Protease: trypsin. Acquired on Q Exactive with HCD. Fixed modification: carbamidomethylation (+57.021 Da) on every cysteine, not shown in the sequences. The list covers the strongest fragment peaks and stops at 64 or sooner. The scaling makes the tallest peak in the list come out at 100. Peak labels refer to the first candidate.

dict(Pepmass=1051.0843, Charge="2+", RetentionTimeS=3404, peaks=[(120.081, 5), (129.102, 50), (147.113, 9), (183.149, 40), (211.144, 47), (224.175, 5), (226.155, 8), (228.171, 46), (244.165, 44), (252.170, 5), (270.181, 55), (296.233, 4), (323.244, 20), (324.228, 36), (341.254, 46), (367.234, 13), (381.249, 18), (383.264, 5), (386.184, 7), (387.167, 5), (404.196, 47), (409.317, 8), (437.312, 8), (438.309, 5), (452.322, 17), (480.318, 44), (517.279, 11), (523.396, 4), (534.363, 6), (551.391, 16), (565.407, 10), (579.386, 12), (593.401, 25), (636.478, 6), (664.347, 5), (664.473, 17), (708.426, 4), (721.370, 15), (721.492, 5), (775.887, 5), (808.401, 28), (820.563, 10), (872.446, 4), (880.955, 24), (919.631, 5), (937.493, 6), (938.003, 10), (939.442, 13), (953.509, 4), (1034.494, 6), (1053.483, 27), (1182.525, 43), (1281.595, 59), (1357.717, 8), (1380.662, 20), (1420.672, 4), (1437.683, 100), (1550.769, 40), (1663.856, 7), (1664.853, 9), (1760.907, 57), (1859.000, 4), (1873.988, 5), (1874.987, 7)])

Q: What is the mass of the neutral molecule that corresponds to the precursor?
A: Subtract 1.00728 from the m/z and multiply the result by 2: 2100.154 Da.

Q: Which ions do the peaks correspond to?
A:
- y1 +K, 147.113
- y2 +P, 244.165
- y3 +C, 404.196
- y4 +I, 517.279
- y5 +F, 664.347
- y6 +G, 721.370
- y7 +S, 808.401
- y8 +M, 939.442
- y9 +N, 1053.483
- y10 +E, 1182.525
- y11 +V, 1281.595
- y12 +V, 1380.662
- y13 +G, 1437.683
- y14 +I, 1550.769
- y14(2+), 775.887
- y15 +I, 1663.856
- y16 +P, 1760.907
- y16(2+), 880.955
- y17 +L, 1873.988
- y17(2+), 937.493
- b2 +VK, 228.171
- b3 +L, 341.254
- b4 +P, 438.309
- b5 +I, 551.391
- b6 +I, 664.473
- b7 +G, 721.492
- b8 +V, 820.563
- b9 +V, 919.631
- y1-H2O, 129.102
- y2-H2O, 226.155
- y3-H2O, 386.184
- y3-NH3, 387.167
- y16-NH3(2+), 872.446
- b2-NH3, 211.144
- b3-H2O, 323.244
- b3-NH3, 324.228
- b5-NH3, 534.363
- a5, 523.396
- a6, 636.478
- internal IGV, 270.181
- internal PIIG, 381.249
- internal IIGV, 383.264
- internal LPII, 437.312
- internal KLPI, 452.322
- internal PIIGV, 480.318
- internal PIIGVV, 579.386
- imm(F), 120.081
- y17(2+) isotope, 938.003
- y15 isotope, 1664.853
- y17 isotope, 1874.987

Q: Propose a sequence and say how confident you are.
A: VKLPIIGVVENMSGFICPK
Match confidence: 0.99

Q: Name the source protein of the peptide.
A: Cytosolic Fe-S cluster assembly factor NUBP1 (NUBP1, P53384), residues 219 to 237.

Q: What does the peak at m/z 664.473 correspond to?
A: m/z 664.473 = b6; the first 6 residues (VKLPII), charge 1+.

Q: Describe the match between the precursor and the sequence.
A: Expected m/z 1051.0810; deviation +3.1 ppm.